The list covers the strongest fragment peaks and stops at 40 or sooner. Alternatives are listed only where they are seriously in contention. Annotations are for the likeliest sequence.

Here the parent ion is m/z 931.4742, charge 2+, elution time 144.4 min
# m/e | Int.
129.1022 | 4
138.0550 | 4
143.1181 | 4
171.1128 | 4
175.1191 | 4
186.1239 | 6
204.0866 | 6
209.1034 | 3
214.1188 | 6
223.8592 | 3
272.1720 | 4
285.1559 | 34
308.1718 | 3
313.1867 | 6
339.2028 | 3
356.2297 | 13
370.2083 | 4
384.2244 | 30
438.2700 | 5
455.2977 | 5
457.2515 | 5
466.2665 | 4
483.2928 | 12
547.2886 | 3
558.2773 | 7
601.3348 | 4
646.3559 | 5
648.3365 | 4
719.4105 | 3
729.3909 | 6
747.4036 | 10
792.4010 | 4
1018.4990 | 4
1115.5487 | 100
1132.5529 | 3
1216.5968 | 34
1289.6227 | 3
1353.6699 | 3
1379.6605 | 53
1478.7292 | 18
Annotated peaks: y1 at 175.1191; y2 at 272.1720; y7 at 792.4010; y9 at 1018.4990; y10 at 1115.5487; y10++ at 558.2773; y11 at 1216.5968; y12 at 1379.6605; y13 at 1478.7292; b2 at 171.1128; b3 at 285.1559; b4 at 384.2244; b5 at 483.2928; b6 at 646.3559; b7 at 747.4036; b5-NH3 at 466.2665; b7-H2O at 729.3909; a2 at 143.1181; a4 at 356.2297; a5 at 455.2977; a7 at 719.4105; int. NV-CO at 186.1239; int. NV at 214.1188; int. NVV at 313.1867
Possible sequences:
  GINVVYTPPQ[+0.9840]SFQSAPR: strong, 95%
Precursor mass error: -1.7 ppm
Bonds covered: 10 of 16
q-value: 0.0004
Observed mass: 1860.934 Da

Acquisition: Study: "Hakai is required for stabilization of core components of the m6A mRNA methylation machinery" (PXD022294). Sampled organism(s): Drosophila melanogaster. Sample conditions: strain: S2R+; material: cells; genotype: control knockdown (lacZ dsRNA). The peptides come from proteins digested with trypsin. The instrument was Q Exactive Plus, and the fragmentation method was HCD.